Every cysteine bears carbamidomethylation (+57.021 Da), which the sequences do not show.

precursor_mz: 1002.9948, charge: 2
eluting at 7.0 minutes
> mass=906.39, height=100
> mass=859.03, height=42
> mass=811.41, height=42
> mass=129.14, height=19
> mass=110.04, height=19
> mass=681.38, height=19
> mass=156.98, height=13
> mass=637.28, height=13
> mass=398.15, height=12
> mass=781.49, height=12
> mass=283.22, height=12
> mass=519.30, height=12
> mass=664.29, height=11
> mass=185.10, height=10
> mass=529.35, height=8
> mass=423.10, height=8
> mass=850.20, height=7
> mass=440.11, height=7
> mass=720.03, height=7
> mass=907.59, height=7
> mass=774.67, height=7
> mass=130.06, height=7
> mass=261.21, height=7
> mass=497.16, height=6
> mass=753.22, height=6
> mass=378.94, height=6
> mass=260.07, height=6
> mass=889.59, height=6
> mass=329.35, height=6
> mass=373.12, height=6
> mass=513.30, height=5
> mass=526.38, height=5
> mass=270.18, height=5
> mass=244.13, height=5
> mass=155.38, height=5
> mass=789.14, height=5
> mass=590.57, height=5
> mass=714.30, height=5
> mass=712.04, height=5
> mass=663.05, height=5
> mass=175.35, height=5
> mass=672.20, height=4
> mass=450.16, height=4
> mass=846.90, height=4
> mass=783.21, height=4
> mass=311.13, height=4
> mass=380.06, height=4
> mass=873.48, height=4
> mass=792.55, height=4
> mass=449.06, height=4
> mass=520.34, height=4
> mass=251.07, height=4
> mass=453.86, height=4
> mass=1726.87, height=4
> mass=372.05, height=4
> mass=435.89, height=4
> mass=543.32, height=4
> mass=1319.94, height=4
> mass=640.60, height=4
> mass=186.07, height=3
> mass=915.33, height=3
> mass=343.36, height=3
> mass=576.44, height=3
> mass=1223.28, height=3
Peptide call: (ac)-MDPGKDKEGVPQPSGPPAR
Confidence: 99%
Formula: C85H137N25O29S
Precursor error: +0.8 ppm
Bond coverage: 6 of 18
Residues the ladder does not order: M1-D2, P3-V10, P11-Q12, P13-S14, P17-R19
Fragment assignments:
- y3, 343.36
- y4, 440.11
- y5, 497.16
- y7, 681.38
- y9, 906.39
- y9^2+, 453.86
- y17^2+, 859.03
- y1-18, 156.98
- y4-17, 423.10
- y7-17, 664.29
- a5, 543.32
- a8, 915.33

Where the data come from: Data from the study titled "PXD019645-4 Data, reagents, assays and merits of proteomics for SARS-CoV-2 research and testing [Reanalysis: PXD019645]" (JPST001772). Spectral libraries for DIA and PRM assays of viral proteins were also generated. The proteins had been digested by trypsin. The spectra were recorded on Orbitrap Fusion Lumos. Low-resolution MS/MS; allow 0.5 m/z on fragment masses.